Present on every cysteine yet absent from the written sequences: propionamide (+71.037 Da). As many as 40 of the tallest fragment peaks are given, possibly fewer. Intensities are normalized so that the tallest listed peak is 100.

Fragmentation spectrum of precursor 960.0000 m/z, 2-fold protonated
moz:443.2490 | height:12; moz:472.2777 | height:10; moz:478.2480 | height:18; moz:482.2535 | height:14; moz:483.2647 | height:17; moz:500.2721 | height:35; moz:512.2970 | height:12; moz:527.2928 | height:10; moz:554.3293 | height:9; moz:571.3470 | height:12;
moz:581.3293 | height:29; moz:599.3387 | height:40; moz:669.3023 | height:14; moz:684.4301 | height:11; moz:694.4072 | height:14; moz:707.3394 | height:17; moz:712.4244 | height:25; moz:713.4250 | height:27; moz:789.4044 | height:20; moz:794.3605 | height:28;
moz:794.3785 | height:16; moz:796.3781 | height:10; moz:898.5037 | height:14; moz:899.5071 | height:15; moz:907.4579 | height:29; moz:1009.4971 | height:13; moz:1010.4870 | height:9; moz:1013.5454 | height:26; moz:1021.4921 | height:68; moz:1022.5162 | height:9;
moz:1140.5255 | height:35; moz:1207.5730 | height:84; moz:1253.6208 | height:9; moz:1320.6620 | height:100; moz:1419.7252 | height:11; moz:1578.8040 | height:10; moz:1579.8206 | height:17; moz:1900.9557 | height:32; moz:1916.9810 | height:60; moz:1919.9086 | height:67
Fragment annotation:
707.34 y6
794.38 y7
907.46 y8
1021.49 y9
1207.57 y10
1320.66 y11
1419.73 y12
789.40 y14^2+
443.25 b4
500.27 b5
599.34 b6
712.42 b7
898.50 b8
482.25 b5-H2O
581.33 b6-H2O
694.41 b7-H2O
472.28 a5
571.35 a6
684.43 a7
899.51 b8 M+1
Candidates:
1. ELVTGVLWNLSSCDALK [confident]
Error: -0.8 ppm | Bonds covered: 9 of 16 | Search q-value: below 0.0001 | Measured neutral mass: 1917.985 Da

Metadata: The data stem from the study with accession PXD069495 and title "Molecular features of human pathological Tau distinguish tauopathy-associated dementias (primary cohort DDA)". Derived from Homo sapiens. The sample: material: cerebral cortex; clinical group: chronic traumatic encephalopathy; extract: sarkosyl-insoluble fraction. The peptides result from digestion with trypsin. Note that the instrument was timsTOF Pro.